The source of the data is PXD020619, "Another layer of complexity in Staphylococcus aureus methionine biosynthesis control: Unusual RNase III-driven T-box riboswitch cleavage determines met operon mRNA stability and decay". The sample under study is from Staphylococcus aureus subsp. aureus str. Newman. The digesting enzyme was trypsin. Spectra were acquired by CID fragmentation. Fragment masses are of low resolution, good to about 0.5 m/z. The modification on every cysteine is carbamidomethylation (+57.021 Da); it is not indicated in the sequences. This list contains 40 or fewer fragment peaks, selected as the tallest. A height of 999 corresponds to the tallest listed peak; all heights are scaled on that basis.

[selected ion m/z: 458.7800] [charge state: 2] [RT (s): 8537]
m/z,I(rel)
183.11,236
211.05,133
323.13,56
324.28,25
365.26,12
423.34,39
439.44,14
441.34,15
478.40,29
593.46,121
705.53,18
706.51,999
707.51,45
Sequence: [+26.0157]-AIIDIFAK
Certainty: about even, 55%
Explained peaks: 183.11 a2, 211.05 b2, 324.28 b3, 365.26 y3, 478.40 y4, 593.46 y5, 706.51 y6, 707.51 y6 iso1